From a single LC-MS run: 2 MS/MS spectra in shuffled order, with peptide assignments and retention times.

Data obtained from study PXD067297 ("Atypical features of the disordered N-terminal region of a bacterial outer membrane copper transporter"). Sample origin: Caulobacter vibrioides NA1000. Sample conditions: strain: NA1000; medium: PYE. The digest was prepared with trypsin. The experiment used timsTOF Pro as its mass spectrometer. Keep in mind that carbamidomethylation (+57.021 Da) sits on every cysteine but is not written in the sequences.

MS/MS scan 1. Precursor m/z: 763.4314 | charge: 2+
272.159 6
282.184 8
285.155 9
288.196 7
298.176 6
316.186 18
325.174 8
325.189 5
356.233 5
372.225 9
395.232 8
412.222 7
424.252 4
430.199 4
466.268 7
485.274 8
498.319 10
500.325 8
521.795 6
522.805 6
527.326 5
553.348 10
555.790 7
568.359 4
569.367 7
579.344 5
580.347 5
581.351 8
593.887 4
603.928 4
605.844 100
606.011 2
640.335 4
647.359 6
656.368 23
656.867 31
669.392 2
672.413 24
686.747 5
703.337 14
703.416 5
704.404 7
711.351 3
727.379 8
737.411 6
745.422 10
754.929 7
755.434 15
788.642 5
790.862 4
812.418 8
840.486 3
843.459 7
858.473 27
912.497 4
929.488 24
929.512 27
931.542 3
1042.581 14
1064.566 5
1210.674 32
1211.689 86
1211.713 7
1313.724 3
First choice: TLTPAIAADTAKPAGK, probability 99%
Assignments: y4 at 372.225, y5 +K at 500.325, y7 +TA at 672.413, y9 +AD at 858.473, y10 +A at 929.512, y11 +I at 1042.581, y11(2+) at 521.795, y13 +PA at 1210.674, y13(2+) at 605.844, y14(2+) +T at 656.368, b3 +TLT at 316.186, y14-H2O(2+) at 647.359, y15-NH3(2+) at 704.404, b3-H2O at 298.176, b4-H2O at 395.232, b5-H2O at 466.268, b6-H2O at 579.344, a3 at 288.196, precursor-NH3(2+) at 754.929, y14(2+) iso1 at 656.867
Elution time: 24.4 minutes

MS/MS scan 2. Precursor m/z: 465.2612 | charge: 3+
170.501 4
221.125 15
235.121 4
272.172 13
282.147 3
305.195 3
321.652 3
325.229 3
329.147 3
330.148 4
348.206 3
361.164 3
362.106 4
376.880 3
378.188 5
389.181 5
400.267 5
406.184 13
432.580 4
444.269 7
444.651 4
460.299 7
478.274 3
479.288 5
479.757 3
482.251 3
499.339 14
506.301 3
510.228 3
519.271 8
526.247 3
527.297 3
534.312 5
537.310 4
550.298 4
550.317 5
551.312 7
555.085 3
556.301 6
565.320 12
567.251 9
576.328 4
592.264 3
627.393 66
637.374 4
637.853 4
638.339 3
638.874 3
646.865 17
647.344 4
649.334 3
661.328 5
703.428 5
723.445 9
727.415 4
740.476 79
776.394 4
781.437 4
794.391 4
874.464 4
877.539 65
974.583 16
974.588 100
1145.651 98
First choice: TFGNPHIQVKPR, probability 99%
Assignments: y2 +PR at 272.172, y3 +K at 400.267, y4 +V at 499.339, y5 +Q at 627.393, y6 +I at 740.476, y7 +H at 877.539, y8 +P at 974.588, y10 +GN at 1145.651, y11(2+) +F at 646.865, y6-NH3 at 723.445, y8-NH3(2+) at 479.288, a2 at 221.125, int. PH at 235.121, int. GNPH at 406.184, int. HIQV at 478.274, int. PHIQVK at 703.428
Elution time: 19.8 minutes